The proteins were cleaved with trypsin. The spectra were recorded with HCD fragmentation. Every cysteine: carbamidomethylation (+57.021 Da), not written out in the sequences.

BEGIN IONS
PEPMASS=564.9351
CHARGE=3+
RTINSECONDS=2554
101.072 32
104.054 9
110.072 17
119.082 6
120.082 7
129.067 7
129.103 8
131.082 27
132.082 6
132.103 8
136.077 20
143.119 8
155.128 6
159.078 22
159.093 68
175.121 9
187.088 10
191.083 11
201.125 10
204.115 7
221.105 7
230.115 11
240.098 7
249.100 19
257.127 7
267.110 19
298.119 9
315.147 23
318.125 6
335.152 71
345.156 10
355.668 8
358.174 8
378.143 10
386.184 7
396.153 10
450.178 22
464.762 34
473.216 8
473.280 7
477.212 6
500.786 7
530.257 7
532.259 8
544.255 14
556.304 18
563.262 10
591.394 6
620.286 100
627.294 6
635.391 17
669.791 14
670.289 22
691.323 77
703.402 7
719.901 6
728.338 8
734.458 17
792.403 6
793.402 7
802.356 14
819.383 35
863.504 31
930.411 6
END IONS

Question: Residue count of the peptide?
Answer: Residue count: 15.

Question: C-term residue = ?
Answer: The residue is arginine (R).

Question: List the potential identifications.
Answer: SAWQATTQQAGLDCR
Certainty: confident, 99%
Next best: nothing close

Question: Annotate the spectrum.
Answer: 101.072: Imm-Q, 129.067: internal-AG, 131.082: a2+, 159.078: b2+, 159.093: Imm-W, 175.121: y1+, 230.115: internal-TQ, 257.127: internal-QQ, 315.147: internal-WQ, 318.125: y2-NH3+, 335.152: y2+, 345.156: b3+, 358.174: internal-TQQ, 386.184: internal-AWQ, 450.178: y3+, 473.216: b4+, 544.255: b5+, 563.262: y4+, 620.286: y5+, 627.294: b6-H2O+, 691.323: y6+, 728.338: b7-H2O+, 802.356: y7-NH3+, 819.383: y7+, 930.411: y8-NH3+

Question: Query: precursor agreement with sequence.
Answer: m/z (calc) = 564.9301; error = +8.8 ppm.

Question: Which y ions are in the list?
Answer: y1, y2, y3, y4, y5, y6 and y7.

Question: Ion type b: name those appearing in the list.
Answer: b2, b3, b4 and b5.